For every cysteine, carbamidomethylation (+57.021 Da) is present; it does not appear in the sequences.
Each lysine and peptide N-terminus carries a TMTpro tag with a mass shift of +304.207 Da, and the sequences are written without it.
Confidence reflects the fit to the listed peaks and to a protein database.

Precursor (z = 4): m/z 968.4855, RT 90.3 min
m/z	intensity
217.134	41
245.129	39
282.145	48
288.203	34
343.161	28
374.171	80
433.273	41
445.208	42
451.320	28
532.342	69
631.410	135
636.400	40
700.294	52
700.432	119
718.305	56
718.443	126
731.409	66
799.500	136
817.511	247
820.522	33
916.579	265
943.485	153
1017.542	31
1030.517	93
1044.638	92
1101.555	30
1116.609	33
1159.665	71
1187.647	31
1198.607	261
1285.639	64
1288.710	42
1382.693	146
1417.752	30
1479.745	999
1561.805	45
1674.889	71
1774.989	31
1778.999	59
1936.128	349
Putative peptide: QVVSVVQDEESGLPFEAGSEPPSPASPDNVTELR 0.99
Theoretical neutral mass: 3869.9132 Da | Mass error: -0.1 ppm | Bonds covered: 21 of 33 | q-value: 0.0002 | Order not fixed by the main ion series: S11-G12, P14-E20, P27-D28, N29-E32, L33-R34
Peak identities:
217.134	41	internal PF-CO
245.129	39	internal PF
282.145	48	internal PPS
288.203	34	y2
343.161	28	internal VQD
374.171	80	internal PFE
433.273	41	b1
445.208	42	internal PFEA
451.320	28	n/a
532.342	69	b2
631.410	135	b3
636.400	40	n/a
700.294	52	n/a
700.432	119	b4-H2O
718.305	56	n/a
718.443	126	b4
731.409	66	y6
799.500	136	b5-H2O
817.511	247	b5
820.522	33	n/a
916.579	265	b6
943.485	153	y8
1017.542	31	n/a
1030.517	93	y9
1044.638	92	b7
1101.555	30	y10
1116.609	33	n/a
1159.665	71	b8
1187.647	31	n/a
1198.607	261	y11
1285.639	64	y12
1288.710	42	b9
1382.693	146	y13
1417.752	30	b10
1479.745	999	y14
1561.805	45	b12
1674.889	71	b13
1774.989	31	n/a
1778.999	59	n/a
1936.128	349	n/a

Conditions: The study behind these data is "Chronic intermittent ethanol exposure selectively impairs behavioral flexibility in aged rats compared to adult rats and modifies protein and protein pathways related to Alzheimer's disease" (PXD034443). organism=Rattus norvegicus. Experimental condition: material: hippocampus; time: young adult (8 weeks old at start); tmt mix: ethanol gavage and water gavage rats; fraction: 10. The peptides result from digestion with trypsin. Data were collected on Q Exactive HF.